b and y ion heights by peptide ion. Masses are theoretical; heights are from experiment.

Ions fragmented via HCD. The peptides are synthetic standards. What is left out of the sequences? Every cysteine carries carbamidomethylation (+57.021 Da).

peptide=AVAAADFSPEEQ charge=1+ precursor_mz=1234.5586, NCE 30
147.076 6 y1
171.113 5 b2
242.150 14 b3
276.119 12 y2
313.187 13 b4
384.224 7 b5
405.162 5 y3
499.251 12 b6
502.214 100 y4
589.246 28 y5
646.320 7 b7
733.352 9 b8
736.315 1 y6
922.379 1 y8
993.416 1 y9

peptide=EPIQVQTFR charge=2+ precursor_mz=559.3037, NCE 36
175.119 26 y1
227.103 5 b2
322.187 20 y2
423.235 40 y3
468.245 1 b4
494.782 3 y8 2+
551.294 89 y4
650.362 100 y5
778.421 81 y6
891.505 32 y7
988.557 2 y8

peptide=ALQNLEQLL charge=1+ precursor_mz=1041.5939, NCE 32
132.102 11 y1
185.128 30 b2
245.186 7 y2
313.187 65 b3
373.245 8 y3
427.230 95 b4
540.314 100 b5
615.371 2 y5
669.357 38 b6
797.415 18 b7
910.499 11 b8

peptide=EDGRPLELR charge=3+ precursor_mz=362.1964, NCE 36
175.119 75 y1
288.203 100 y2
314.195 10 y5 2+
392.245 2 y6 2+
417.246 51 y3
420.756 28 y7 2+
478.270 9 y8 2+
530.330 31 y4
627.382 45 y5
668.336 9 b6

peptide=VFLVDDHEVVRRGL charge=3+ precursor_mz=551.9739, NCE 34
132.102 10 y1
247.144 31 b2
345.224 3 y3
350.235 1 y6 2+
360.228 4 b3
483.286 92 y8 2+
540.799 34 y9 2+
598.313 33 y10 2+
647.847 77 y11 2+
699.462 2 y6
704.389 100 y12 2+
777.923 35 y13 2+

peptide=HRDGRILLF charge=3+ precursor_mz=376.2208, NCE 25
166.086 44 y1
279.170 4 y2
311.662 6 b5 2+
368.204 9 b6 2+
409.194 2 b3
424.746 89 b7 2+
481.288 100 b8 2+
495.298 1 y8 2+

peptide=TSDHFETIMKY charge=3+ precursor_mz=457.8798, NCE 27
182.081 19 y1
189.087 12 b2
277.654 4 y4 2+
294.624 2 b5 2+
310.176 30 y2
328.178 3 y5 2+
359.146 11 b6 2+
409.669 5 b7 2+
441.217 42 y3
466.233 1 y7 2+
534.763 16 y8 2+
554.301 16 y4
588.241 9 b5
592.276 36 y9 2+
595.779 1 b10 2+
635.792 100 y10 2+
655.348 22 y5
717.284 21 b6
784.391 8 y6
818.332 22 b7
931.459 13 y7
1062.456 5 b9

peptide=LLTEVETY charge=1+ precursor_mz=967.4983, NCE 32
182.081 29 y1
227.175 100 b2
283.129 48 y2
328.223 60 b3
412.171 5 y3
457.266 89 b4
511.240 4 y4
556.334 27 b5
685.377 11 b6

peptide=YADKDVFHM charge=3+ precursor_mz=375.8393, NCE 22
150.058 18 y1
235.108 4 b2
287.117 6 y2
297.132 2 b5 2+
388.692 11 y6 2+
434.186 11 y3
446.205 27 y7 2+
481.724 100 y8 2+
533.254 5 y4
593.257 2 b5
648.281 10 y5
776.376 2 y6